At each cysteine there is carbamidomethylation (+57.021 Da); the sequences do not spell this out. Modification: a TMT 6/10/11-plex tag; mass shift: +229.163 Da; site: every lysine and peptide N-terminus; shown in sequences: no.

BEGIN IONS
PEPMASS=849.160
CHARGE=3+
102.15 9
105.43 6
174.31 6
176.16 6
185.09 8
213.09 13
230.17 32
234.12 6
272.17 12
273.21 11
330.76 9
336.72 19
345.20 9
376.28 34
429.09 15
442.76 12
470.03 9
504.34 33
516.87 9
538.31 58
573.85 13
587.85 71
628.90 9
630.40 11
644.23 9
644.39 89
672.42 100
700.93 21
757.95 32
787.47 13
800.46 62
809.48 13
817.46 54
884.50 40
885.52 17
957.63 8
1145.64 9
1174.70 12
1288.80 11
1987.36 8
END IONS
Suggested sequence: DKFPEVIINFPDPAQK
ID confidence: 0.99
Lower-ranked matches: -
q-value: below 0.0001; From protein: Vigilin (Hdlbp, Q9Z1A6); Measured neutral mass: 2544.458 Da; Stretches of unproven order: K2-P4, P11-D12, P13-A14
Annotation: 185.09 internal PD-CO | 213.09 internal PD | 230.17 intact tag | 336.72 y4++ | 345.20 b1 | 376.28 y1 | 442.76 y6++ | 504.34 y2 | 538.31 b5++ | 587.85 b6++ | 644.39 b7++ | 672.42 y4 | 700.93 b8++ | 757.95 b9++ | 800.46 y12++ | 884.50 y6

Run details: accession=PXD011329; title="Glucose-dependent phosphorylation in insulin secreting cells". organism=Rattus norvegicus. Experimental condition: strain: INS-1E; material: cell lysate; medium: Krebs-Ringer bicarbonate HEPES buffer; multiplexed conditions: high glucose 16.7 mM and low glucose 2.5 mM at 5, 30 and 60 min. The proteins underwent trypsin digestion. Data acquired on LTQ Orbitrap Elite.